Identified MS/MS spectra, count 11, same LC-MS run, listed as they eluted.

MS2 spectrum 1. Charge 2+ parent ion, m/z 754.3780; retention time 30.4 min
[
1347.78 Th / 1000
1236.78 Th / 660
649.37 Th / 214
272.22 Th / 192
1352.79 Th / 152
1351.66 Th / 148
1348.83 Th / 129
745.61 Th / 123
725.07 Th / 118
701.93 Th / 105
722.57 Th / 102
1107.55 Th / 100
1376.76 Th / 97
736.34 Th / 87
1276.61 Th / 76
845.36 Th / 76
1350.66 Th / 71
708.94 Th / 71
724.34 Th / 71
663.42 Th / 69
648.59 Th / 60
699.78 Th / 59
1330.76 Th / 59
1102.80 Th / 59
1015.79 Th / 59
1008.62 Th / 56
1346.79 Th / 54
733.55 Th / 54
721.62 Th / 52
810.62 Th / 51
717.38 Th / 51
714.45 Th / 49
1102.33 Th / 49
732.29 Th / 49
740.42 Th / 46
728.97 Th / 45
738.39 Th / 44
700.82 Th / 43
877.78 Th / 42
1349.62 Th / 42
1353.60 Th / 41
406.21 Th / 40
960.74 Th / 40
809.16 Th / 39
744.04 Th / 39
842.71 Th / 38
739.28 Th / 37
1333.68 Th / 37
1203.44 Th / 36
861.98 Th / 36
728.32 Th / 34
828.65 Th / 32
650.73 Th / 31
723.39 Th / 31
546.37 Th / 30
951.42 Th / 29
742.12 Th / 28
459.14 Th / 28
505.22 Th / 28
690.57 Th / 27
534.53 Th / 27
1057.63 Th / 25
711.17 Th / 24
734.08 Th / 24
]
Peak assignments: 272.22 -> y2 +PR; 717.38 -> y6; 845.36 -> y7 +Q; 406.21 -> b1 +(+304.21)-T; 534.53 -> b2 +Q; 663.42 -> b3 +E; 951.42 -> b5 +QC(+57.02); 1008.62 -> b6 +G; 1107.55 -> b7 +V; 1236.78 -> b8 +E; 1333.68 -> b9 +P; 745.61 -> prec-H2O++
Peptide matches:
1. (+304.21)-TQEQC(+57.02)GVEPR (0.99)

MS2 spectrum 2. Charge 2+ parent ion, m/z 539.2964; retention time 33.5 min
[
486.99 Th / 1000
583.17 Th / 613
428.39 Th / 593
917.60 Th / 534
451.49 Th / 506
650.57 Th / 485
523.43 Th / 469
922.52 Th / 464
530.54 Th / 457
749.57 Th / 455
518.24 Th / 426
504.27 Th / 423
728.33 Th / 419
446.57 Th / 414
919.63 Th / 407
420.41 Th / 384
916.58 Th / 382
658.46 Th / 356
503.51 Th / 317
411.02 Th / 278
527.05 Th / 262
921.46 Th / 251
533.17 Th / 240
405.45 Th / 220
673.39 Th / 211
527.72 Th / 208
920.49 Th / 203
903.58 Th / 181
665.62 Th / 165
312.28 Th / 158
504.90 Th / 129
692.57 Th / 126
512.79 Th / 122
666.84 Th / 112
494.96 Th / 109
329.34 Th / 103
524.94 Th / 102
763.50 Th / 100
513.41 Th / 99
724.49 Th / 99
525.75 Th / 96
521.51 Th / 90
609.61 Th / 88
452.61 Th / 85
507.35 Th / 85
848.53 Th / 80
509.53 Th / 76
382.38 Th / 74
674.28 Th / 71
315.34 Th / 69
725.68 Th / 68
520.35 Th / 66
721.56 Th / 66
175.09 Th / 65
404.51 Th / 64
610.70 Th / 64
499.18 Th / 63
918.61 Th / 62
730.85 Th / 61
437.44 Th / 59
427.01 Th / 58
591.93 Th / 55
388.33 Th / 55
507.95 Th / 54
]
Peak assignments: 329.34 -> y3 +PGR; 428.39 -> y4 +V; 658.46 -> y6 +TE; 420.41 -> b1 +(+304.21)-D; 521.51 -> b2 +T; 650.57 -> b3 +E; 749.57 -> b4 +V; 903.58 -> b6 +PG; 312.28 -> y3-NH3; 503.51 -> b2-H2O; 721.56 -> a4; 530.54 -> prec-H2O++
Peptide matches:
1. (+304.21)-DTEVPGR (0.90)

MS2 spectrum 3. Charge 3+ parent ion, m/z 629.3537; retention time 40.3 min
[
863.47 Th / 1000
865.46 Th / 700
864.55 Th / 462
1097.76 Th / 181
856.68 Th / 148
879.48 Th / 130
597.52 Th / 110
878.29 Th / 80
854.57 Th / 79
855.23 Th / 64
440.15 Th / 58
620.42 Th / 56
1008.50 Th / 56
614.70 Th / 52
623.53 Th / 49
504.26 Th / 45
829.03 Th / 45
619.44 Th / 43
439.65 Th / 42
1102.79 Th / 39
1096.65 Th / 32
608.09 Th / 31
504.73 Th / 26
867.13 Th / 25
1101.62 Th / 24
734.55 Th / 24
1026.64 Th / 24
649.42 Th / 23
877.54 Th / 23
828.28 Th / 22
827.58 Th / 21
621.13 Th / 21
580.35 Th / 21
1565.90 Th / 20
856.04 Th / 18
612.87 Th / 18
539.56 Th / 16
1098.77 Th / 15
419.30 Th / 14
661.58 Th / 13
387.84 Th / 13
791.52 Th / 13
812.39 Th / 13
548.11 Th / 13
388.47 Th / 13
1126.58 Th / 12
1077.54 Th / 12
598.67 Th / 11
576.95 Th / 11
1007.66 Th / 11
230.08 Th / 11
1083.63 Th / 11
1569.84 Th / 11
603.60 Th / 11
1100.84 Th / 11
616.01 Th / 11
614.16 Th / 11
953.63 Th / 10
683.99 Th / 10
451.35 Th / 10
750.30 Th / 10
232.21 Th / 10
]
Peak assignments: 1007.66 -> y6; 504.26 -> y6++; 619.44 -> y8++ +TE; 734.55 -> y10++ +TE; 649.42 -> b3 +(+304.21)-NTE; 879.48 -> b5 +TE; 1008.50 -> b6 +E; 856.68 -> b10++; 623.53 -> prec-H2O+++
Peptide matches:
1. (+304.21)-NTETEESLAK(+304.21)R (0.90)

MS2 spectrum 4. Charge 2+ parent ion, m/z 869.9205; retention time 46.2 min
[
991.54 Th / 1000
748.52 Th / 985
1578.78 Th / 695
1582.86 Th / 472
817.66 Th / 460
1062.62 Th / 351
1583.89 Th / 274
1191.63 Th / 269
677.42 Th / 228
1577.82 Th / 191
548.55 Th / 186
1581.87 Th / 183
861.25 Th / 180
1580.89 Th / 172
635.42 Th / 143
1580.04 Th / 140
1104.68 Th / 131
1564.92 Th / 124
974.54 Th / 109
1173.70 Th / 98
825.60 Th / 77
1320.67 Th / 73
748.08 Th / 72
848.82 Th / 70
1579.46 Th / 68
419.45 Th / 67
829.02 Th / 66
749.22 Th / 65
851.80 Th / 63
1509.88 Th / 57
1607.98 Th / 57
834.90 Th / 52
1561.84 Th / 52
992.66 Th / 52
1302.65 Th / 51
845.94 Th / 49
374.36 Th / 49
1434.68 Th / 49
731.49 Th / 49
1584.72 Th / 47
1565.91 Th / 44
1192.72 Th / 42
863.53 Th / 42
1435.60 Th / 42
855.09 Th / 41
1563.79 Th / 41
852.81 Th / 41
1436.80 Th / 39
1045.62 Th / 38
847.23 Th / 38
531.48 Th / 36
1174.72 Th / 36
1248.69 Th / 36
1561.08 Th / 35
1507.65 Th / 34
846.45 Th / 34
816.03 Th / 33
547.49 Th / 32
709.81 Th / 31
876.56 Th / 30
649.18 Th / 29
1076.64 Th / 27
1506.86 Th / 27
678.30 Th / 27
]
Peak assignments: 635.42 -> y6; 863.53 -> y8 +DL; 991.54 -> y9 +Q; 1062.62 -> y10 +A; 1320.67 -> y12 +EE; 419.45 -> b1 +(+304.21)-N; 677.42 -> b3 +EE; 876.56 -> b5 +AQ; 1104.68 -> b7 +DL; 1248.69 -> b9 +SG; 1436.80 -> b11 +GM; 1564.92 -> b12 +Q; 846.45 -> y8-NH3; 1045.62 -> y10-NH3; 1302.65 -> y12-H2O; 1173.70 -> b8-H2O; 1076.64 -> a7; 548.55 -> y5 or b2; 748.52 -> y7 or b4; 974.54 -> b6-NH3 or y9-NH3; 1191.63 -> y11 or b8; 861.25 -> prec-H2O++; 678.30 -> b3 13C; 992.66 -> y9 13C; 1565.91 -> b12 13C
Peptide matches:
1. (+304.21)-NEEAQDLSGGMQR (0.99)

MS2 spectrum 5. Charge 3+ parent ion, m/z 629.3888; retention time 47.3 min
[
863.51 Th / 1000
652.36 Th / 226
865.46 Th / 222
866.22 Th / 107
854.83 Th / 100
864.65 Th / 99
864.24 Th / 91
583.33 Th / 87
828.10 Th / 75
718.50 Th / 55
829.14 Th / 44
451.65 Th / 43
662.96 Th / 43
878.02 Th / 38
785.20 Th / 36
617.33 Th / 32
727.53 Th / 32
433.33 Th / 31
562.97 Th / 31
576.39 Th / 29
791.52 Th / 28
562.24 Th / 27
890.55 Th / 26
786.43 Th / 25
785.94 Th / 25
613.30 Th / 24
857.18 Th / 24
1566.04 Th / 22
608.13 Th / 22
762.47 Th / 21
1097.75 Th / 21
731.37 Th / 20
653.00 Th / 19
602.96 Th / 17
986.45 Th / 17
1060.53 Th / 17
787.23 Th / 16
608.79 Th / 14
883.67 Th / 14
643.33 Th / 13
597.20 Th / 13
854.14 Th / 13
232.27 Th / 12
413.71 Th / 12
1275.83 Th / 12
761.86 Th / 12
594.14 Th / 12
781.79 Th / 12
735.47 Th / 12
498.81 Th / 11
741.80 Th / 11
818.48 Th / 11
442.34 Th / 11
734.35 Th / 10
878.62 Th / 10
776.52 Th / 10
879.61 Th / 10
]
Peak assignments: 562.97 -> y4++; 662.96 -> y6++ +AE; 727.53 -> y7++ +E; 562.24 -> b2 +(+304.21)-QE; 762.47 -> b4 +AE; 890.55 -> b5 +Q; 865.46 -> y2-H2O
Peptide matches:
1. (+304.21)-QEAEQLK(+304.21)K(+304.21) (0.90)

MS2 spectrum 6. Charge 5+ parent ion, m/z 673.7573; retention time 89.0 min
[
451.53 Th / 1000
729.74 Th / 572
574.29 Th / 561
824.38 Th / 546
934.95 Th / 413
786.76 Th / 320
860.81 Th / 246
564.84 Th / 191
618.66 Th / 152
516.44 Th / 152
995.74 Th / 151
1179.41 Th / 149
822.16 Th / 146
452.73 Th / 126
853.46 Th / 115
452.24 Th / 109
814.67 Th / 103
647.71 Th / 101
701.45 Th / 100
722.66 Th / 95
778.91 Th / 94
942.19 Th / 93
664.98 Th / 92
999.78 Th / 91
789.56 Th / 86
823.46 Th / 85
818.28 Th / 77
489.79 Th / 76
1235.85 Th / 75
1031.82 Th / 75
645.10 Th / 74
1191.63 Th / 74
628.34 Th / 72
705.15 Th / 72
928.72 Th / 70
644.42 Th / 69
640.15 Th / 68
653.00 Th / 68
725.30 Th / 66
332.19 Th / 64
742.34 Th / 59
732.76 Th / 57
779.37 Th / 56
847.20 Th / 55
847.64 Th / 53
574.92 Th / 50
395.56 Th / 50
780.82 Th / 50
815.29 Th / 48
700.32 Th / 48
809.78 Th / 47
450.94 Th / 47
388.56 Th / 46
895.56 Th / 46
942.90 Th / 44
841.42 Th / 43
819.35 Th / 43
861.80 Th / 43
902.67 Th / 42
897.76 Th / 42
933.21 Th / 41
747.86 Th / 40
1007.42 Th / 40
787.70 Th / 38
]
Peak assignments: 451.53 -> y1 +K(+304.21); 895.56 -> y5; 823.46 -> y11++; 778.91 -> y14+++ +QQK(+304.21); 822.16 -> y15+++ +E; 789.56 -> b4; 902.67 -> b5 +L; 1031.82 -> b6 +E; 516.44 -> b6++; 860.81 -> b9++ +QQK(+304.21); 942.19 -> b10++ +Y; 999.78 -> b11++ +D; 1179.41 -> b14++ +DED; 814.67 -> y11-H2O++; 647.71 -> a3
Peptide matches:
1. (+304.21)-QLENLEQQK(+304.21)YDDEDISEDIK(+304.21) (0.99)

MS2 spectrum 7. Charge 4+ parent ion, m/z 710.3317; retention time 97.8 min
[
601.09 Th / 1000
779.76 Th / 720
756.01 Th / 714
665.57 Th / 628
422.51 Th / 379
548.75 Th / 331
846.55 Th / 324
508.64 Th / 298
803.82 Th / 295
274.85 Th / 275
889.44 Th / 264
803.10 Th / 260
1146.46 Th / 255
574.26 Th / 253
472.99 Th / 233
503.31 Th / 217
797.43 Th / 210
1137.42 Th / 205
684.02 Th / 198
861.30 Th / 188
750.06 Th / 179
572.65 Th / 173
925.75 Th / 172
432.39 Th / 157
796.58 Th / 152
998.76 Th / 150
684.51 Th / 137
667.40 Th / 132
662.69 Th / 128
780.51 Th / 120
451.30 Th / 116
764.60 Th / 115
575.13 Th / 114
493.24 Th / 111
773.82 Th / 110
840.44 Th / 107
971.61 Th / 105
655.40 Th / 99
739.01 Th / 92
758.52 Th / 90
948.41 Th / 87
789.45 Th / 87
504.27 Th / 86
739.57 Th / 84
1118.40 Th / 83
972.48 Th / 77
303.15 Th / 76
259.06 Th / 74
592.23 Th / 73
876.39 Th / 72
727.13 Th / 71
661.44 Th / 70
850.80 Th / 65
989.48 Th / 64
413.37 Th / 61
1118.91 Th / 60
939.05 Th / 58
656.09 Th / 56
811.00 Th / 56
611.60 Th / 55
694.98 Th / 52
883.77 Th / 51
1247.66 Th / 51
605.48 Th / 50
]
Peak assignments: 451.30 -> y1 +K(+304.21); 548.75 -> y2 +P; 274.85 -> y2++; 605.48 -> y3 +G; 422.51 -> y5++ +HT; 472.99 -> y6++ +T; 508.64 -> y7++ +A; 572.65 -> y8++ +Q; 601.09 -> y9++ +G; 665.57 -> y10++ +E; 739.01 -> y11++ +F; 493.24 -> y11+++; 796.58 -> y12++ +D; 861.30 -> y13++ +E; 925.75 -> y14++ +E; 655.40 -> y15+++ +L; 727.13 -> y17+++ +QS; 779.76 -> y19+++ +AS; 846.55 -> y21+++ +EA; 889.44 -> y22+++ +E; 303.15 -> b2 +(+42.01)-ME; 432.39 -> b3 +E; 503.31 -> b4 +A; 574.26 -> b5 +A; 661.44 -> b6 +S; 789.45 -> b7 +Q; 876.39 -> b8 +S; 989.48 -> b9 +L; 1247.66 -> b11 +EE; 1146.46 -> b21++; 971.61 -> b9-H2O; 811.00 -> b14-H2O++; 939.05 -> b17-H2O++; 998.76 -> b18++ or y7-NH3; 504.27 -> b4 13C; 575.13 -> b5 13C
Peptide matches:
1. (+42.01)-MEEAASQSLEEDFEGQATHTGPK(+304.21) (0.99)

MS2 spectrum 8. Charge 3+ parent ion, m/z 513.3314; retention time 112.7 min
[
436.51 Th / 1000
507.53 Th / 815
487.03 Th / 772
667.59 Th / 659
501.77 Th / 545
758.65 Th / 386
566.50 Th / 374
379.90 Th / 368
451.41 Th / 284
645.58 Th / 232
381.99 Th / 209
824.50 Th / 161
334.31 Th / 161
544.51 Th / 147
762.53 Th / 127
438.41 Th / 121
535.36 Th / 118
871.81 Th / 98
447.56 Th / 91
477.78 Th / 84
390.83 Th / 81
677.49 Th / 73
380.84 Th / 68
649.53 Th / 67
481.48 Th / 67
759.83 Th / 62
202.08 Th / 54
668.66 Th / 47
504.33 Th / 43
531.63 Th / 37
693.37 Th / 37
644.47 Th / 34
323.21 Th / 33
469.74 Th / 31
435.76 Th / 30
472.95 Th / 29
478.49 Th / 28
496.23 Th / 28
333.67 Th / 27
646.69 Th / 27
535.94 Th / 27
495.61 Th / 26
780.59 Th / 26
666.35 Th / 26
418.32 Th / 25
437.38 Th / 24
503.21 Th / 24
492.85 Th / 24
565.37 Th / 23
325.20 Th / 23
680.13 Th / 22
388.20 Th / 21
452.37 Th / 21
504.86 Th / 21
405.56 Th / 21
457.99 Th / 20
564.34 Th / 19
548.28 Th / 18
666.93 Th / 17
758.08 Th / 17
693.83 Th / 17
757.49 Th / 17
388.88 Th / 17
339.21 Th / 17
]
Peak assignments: 451.41 -> y1 +K(+304.21); 566.50 -> y2 +D; 667.59 -> y3 +T; 334.31 -> y3++; 780.59 -> y4 +L; 390.83 -> y4++; 447.56 -> y5++ +L; 531.63 -> b2 +(+304.21)-II; 645.58 -> b3 +N; 758.65 -> b4 +L; 379.90 -> b4++; 871.81 -> b5 +L; 436.51 -> b5++; 487.03 -> b6++ +T; 544.51 -> b7++ +D; 649.53 -> y3-H2O; 381.99 -> y4-H2O++; 438.41 -> y5-H2O++; 507.53 -> prec-H2O+++; 452.37 -> y1 13C; 646.69 -> b3 13C; 668.66 -> y3 13C; 759.83 -> b4 13C
Peptide matches:
1. (+304.21)-IINLLTDK(+304.21) (0.99)

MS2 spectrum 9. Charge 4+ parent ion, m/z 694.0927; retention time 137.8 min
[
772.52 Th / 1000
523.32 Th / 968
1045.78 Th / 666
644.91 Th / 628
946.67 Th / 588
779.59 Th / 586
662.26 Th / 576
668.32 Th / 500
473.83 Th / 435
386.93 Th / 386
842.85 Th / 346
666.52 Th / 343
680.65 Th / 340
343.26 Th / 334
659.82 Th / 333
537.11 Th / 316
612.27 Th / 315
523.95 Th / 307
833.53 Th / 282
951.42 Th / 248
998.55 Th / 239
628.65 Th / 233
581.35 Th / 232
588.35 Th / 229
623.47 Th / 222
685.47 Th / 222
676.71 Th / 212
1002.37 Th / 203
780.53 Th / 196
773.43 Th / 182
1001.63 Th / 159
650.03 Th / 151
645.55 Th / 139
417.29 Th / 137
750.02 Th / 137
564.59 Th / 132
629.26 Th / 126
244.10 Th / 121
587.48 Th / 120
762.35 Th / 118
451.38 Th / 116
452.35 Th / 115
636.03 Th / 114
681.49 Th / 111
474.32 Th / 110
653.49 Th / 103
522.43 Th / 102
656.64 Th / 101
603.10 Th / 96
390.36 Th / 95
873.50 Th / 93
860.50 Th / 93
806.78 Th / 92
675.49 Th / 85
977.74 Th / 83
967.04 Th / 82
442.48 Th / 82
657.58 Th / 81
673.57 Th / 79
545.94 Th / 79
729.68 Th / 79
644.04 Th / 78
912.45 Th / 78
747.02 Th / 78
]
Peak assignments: 588.35 -> y5; 675.49 -> y6 +S; 772.52 -> y7 +P; 386.93 -> y7++; 873.50 -> y8 +T; 762.35 -> y13++; 842.85 -> y14++ +C(+57.02); 680.65 -> b3 +(+304.21)-FID; 779.59 -> b4 +V; 977.74 -> b6 +PT; 545.94 -> b7++ +L; 951.42 -> b13++; 1001.63 -> b14++ +T; 474.32 -> y4-NH3; 747.02 -> b10-H2O++; 681.49 -> b3 13C; 773.43 -> y7 13C; 780.53 -> b4 13C
Peptide matches:
1. (+304.21)-FIDVPTLC(+57.02)EMLNYTPSPSNDR (0.99)

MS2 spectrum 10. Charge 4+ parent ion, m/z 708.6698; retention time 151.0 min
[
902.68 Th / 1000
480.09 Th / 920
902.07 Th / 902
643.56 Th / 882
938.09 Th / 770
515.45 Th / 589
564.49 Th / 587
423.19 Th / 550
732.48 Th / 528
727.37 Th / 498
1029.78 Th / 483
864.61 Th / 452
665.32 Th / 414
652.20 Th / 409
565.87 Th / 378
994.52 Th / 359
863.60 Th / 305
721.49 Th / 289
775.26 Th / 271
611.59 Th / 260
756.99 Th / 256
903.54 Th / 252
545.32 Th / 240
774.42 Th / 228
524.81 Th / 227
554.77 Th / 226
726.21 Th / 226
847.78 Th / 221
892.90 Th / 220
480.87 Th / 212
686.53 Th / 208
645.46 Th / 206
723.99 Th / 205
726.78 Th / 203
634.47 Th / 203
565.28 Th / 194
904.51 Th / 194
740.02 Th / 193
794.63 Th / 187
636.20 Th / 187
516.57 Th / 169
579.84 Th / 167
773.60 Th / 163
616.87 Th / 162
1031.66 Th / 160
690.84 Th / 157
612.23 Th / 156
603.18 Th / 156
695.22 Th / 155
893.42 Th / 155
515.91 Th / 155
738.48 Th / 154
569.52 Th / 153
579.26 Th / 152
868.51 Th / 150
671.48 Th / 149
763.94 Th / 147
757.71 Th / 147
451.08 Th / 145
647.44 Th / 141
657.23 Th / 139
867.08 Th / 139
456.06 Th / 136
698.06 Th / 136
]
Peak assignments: 611.59 -> y2 +C(+57.02)K(+304.21); 740.02 -> y11++; 902.07 -> y14++ +PLN; 994.52 -> y16++ +LA; 732.48 -> b4; 1029.78 -> b7 +LLA; 726.21 -> b11++
Peptide matches:
1. (+304.21)-TLVNLLAPLNPVLSTAALDC(+57.02)K(+304.21) (0.90)

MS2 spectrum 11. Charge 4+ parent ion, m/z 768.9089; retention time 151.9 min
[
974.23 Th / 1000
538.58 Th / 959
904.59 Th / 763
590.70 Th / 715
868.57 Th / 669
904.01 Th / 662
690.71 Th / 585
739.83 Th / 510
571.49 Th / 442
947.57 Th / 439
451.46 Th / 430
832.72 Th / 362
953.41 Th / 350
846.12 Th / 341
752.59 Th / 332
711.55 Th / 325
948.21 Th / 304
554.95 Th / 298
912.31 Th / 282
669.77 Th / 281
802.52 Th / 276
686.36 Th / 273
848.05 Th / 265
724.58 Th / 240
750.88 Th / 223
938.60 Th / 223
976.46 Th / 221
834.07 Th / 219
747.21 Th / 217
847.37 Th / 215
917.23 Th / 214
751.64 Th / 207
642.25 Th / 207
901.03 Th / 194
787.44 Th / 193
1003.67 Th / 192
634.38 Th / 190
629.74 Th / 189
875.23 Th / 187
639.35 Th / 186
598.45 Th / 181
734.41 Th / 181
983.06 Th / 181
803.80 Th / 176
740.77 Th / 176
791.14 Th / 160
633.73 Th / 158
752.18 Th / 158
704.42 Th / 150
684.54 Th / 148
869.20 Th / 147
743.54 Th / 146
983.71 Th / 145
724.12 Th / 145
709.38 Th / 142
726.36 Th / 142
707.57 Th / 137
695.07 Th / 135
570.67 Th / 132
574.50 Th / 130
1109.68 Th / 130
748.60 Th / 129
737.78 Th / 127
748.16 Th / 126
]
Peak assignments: 451.46 -> y1 +K(+304.21); 538.58 -> y2 +S; 752.59 -> y4 +DV; 590.70 -> y8++; 868.57 -> b15++; 947.57 -> b17++ +AS; 983.06 -> b18++ +A; 974.23 -> b18-H2O++; 904.01 -> y15++ or b16++
Peptide matches:
1. (+304.21)-YNTAADALAALVDAAASAPQMDVSK(+304.21) (0.90)

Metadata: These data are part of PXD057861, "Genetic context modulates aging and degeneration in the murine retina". Sample source (organism): Mus musculus. For digestion, trypsin was used. Fragmentation: CID; instrument: Orbitrap Eclipse. MS2 resolution: low (0.5 m/z tolerance).